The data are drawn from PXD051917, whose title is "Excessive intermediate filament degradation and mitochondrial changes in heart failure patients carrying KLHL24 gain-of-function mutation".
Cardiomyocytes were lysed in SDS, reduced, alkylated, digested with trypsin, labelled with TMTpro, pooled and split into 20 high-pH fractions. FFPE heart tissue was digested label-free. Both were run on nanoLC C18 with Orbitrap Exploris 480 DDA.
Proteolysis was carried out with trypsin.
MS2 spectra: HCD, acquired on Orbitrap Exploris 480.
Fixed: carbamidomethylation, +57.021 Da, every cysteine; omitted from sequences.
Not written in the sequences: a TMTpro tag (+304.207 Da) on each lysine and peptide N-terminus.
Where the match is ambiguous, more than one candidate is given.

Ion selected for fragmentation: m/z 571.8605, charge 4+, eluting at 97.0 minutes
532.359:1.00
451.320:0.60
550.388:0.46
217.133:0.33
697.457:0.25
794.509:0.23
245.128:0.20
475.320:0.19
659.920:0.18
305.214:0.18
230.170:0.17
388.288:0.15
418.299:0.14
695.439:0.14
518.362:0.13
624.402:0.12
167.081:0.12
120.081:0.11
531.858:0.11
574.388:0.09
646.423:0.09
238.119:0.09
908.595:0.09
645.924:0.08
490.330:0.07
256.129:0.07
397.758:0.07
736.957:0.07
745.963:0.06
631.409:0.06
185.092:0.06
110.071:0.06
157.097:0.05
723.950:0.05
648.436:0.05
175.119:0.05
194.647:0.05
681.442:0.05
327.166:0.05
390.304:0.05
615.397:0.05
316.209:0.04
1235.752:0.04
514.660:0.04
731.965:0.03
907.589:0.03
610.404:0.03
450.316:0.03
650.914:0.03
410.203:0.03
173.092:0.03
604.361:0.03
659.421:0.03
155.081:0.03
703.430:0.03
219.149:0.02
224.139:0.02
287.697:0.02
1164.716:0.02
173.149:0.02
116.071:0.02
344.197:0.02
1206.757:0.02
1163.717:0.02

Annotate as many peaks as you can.
y1 +K 451.32; y2 +V 550.39; y3 +F 697.46; y4 +P 794.51; y4²⁺ 397.76; b1 +I 418.30; b2 +G 475.32; b3 +V 574.39; b4 +G 631.41; b5²⁺ +K 532.36; b7²⁺ +PS 624.40; b8²⁺ +A 659.92; b9²⁺ +A 695.44; b10²⁺ +T 745.96; b7-H2O²⁺ 615.40; b8-H2O²⁺ 650.91; b10-H2O²⁺ 736.96; a1 390.30; internal-AT-H2O 155.08; internal-GV 157.10; internal-PS-H2O 167.08; internal-AT 173.09; internal-PS 185.09; internal-PF-CO 217.13; internal-PSA-H2O 238.12; internal-PF 245.13; internal-PSA 256.13; internal-PSAA 327.17; internal-PFV 344.20; internal-GK 490.33; internal-GVGK 646.42; imm F 120.08; intact tag 305.21

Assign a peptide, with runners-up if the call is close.
IGVGKPSAATPFVK, 99%

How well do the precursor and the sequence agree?
Calculated m/z: 571.8607; error: -0.3 ppm.